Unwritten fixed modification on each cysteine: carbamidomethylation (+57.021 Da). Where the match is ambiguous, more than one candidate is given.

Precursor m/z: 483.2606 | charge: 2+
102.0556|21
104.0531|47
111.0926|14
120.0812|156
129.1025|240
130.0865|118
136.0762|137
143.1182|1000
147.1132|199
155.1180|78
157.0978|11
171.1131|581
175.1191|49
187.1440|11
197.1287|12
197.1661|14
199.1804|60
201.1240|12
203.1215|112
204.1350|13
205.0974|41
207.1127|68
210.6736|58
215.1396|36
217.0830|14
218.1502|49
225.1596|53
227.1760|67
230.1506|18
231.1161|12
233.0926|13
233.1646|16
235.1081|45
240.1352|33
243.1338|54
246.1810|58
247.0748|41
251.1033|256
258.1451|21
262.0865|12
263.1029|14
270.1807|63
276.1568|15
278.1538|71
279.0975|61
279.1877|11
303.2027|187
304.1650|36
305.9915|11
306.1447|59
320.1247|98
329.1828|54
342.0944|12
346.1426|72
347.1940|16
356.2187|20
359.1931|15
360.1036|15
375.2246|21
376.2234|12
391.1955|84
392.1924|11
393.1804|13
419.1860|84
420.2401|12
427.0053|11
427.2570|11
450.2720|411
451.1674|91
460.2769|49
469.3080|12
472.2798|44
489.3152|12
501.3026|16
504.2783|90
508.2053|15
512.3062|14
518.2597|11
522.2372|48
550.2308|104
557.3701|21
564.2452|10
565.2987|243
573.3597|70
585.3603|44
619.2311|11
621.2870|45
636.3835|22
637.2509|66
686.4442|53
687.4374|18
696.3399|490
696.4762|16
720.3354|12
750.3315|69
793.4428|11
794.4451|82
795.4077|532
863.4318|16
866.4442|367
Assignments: 147.1132 = y1, 246.1810 = y2, 303.2027 = y3, 450.2720 = y4, 565.2987 = y5, 696.3399 = y6, 795.4077 = y7, 866.4442 = y8, 171.1131 = b2, 270.1807 = b3, 720.3354 = b7, 129.1025 = y1-H2O, 130.0865 = y1-NH3, 143.1182 = a2, 157.0978 = int GV, 203.1215 = int VM-CO, 205.0974 = int FG, 231.1161 = int VM, 235.1081 = int DF-CO, 247.0748 = int MD, 263.1029 = int DF, 304.1650 = int FGV, 320.1247 = int DFG, 346.1426 = int VMD, 451.1674 = int MDFG, 104.0531 = immonium M, 120.0812 = immonium F
Call: VAVMDFGVK
Assignment confidence: very strong, 99%
Calculated mass: 964.5052 Da
Error: +1.5 ppm
Matched intensity: 66%
Source protein: Carbamoyl phosphate synthase small chain (carA, Q181J1)
Protein positions: 171-179
Organism: Clostridioides difficile
Neutral mass: 964.507 Da
Probably co-isolated: DYIILEAK, 2+, precursor 482.77. Ions: 218.1502 = y2, 279.0975 = b2, 347.1940 = y3, 460.2769 = y4, 573.3597 = y5, 686.4442 = y6

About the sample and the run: Sample origin: Clostridioides difficile 630. Sample details: strain: 630; material: spores; extract: total spore proteins, urea 8 M. Proteins were cut into peptides with trypsin. For these measurements the instrument was Q Exactive HF and fragmentation was done by HCD.